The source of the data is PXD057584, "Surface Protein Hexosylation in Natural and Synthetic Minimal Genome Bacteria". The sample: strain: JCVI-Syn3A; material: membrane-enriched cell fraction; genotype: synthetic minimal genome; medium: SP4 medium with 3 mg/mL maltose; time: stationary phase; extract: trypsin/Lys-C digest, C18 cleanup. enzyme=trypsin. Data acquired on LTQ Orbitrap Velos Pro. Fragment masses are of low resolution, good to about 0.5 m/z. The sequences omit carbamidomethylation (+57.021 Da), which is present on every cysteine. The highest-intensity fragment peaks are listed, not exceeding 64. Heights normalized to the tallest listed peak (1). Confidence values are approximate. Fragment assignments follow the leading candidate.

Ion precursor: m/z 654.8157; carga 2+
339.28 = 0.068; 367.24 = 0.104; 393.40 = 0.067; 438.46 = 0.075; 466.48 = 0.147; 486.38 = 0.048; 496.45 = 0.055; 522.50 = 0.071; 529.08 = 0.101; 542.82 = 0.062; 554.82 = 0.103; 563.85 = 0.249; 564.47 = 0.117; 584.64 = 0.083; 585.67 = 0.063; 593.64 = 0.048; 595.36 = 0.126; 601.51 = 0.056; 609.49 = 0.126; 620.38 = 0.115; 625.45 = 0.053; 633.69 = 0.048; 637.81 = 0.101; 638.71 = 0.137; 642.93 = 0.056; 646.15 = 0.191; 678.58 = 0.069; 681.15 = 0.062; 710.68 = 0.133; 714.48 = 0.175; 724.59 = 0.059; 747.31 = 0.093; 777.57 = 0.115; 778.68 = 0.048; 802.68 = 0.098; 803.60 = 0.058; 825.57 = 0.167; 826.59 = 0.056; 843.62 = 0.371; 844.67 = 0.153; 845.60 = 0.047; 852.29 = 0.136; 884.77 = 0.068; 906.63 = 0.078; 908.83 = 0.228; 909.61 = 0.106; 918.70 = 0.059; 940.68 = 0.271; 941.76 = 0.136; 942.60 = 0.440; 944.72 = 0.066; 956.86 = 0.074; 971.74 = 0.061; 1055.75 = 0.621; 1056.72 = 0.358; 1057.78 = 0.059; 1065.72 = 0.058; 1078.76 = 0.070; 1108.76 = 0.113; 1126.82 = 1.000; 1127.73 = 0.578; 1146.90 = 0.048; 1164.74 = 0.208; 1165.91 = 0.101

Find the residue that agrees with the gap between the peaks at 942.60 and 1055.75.
The difference is 113.15, which corresponds to leucine or isoleucine (L/I), residue mass 113.08.

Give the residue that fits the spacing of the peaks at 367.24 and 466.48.
Taking the difference yields 99.24, in agreement with valine (V), residue mass 99.07.

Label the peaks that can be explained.
y8	1055.75
y7	942.60
y6	843.62
y8+i	1056.72
precursor-H2O^2	646.15
y5	714.48
y6-H2O	825.57
y6+i	844.67
b5	466.48
b6	595.36
b4	367.24
a5	438.46
a4	339.28
b9	971.74

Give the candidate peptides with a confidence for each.
- GPVLVECDTYR	very strong, 99%